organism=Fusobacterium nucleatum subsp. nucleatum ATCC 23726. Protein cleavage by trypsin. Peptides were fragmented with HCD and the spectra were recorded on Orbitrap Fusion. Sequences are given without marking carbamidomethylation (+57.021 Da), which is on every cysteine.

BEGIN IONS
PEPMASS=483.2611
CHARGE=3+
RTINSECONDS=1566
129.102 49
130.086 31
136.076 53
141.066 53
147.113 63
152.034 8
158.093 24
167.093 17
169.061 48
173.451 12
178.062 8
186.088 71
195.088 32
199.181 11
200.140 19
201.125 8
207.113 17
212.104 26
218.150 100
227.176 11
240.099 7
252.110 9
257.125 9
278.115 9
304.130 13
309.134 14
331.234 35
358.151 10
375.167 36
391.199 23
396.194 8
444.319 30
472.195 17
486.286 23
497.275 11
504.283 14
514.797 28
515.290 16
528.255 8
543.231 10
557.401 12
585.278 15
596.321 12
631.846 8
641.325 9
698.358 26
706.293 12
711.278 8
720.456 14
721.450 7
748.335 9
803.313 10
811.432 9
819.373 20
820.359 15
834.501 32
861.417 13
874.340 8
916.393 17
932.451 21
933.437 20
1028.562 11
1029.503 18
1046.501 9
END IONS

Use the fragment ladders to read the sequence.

The precursor sits at m/z 483.2611 with charge 3+, so the neutral mass is 1446.761 Da.

y ladder as read from the C-terminus, with water plus a proton (19.018) as the base:
y1 147.113: +128.095 = K
y2 218.150: +71.037 = A
y3 331.234: +113.084 = L/I
y4 444.319: +113.085 = L/I
y5 557.401: +113.082 = L/I
y6 720.456: +163.055 = Y
y7 834.501: +114.045 = N
Interval from the last y ion to the full peptide (MH+): 613.27 = unidentified residues

b series, read from the N-terminus, beginning at a proton (1.007):
b2 186.088: +185.081 = tentatively A + N, or G + Q, order unknown
b3 257.125: +71.037 = A

The complement of y 834.501 lies 357.15 from b 257.125: unidentified residues

Together the steps give <gap 185.081>A<gap 357.15>NYLLLAK, with each open stretch written as its mass. I and L are not distinguished.

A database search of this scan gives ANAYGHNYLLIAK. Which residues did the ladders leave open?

- AN: calculated 185.080, observed 185.081
- YGH: calculated 357.144, observed 357.15
Peptide mass: 1446.762 Da (calculated).

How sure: 99%
Peak identities: 129.102: y1-H2O+; 130.086: y1-NH3+; 136.076: imm(Y); 147.113: y1+; 158.093: a2+; 167.093: GH-CO internal; 169.061: b2-NH3+; 186.088: b2+; 195.088: GH internal; 199.181: LL-CO internal; 200.140: y2-H2O+; 201.125: y2-NH3+; 218.150: y2+; 227.176: LL internal; 240.099: b3-NH3+; 252.110: HN internal; 257.125: b3+; 278.115: NY internal; 331.234: y3+; 358.151: YGH internal; 391.199: NYL internal; 444.319: y4+; 472.195: YGHN internal; 486.286: y8++; 504.283: NYLL internal; 514.797: y9++; 528.255: HNYL internal; 557.401: y5+; 596.321: y10++; 631.846: y11++; 711.278: b7-NH3+; 720.456: y6+; 834.501: y7+; 874.340: b8-NH3+